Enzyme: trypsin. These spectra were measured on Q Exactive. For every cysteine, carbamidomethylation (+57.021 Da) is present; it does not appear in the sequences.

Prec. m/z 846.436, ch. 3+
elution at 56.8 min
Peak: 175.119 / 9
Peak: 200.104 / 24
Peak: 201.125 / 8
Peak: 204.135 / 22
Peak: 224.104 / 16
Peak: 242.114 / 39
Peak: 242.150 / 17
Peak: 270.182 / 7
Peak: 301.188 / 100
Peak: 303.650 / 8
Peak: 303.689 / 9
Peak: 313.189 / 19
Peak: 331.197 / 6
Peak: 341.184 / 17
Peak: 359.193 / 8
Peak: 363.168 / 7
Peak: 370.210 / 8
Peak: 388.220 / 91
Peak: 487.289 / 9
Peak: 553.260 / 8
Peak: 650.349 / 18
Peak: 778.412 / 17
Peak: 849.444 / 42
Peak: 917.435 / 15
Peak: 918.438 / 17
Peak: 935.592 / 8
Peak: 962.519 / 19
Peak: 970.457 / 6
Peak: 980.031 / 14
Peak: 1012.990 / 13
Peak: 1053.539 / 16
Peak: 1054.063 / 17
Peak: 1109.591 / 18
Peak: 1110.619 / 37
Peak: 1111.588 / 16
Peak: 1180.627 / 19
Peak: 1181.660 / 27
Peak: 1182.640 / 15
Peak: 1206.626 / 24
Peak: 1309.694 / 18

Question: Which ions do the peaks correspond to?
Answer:
mz,ion
204.14,y2 +GK
301.19,y3 +P
388.22,y4 +S
487.29,y5 +V
650.35,y6 +Y
778.41,y7 +Q
849.44,y8 +A
962.52,y9 +L
1109.59,y10 +F
1180.63,y11 +A
359.19,b4
917.44,b10
370.21,y4-18
242.11,b3-18
341.18,b4-18
970.46,b11-18
331.20,a4
200.10,internal AQ
201.13,internal TV
242.15,internal QL
313.19,internal AQL
363.17,internal AQY
918.44,b10 13C

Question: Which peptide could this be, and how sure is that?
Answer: ASTVTEADAAAQLQAFLAQYVSPGK
How sure: very strong
Not ruled out: none close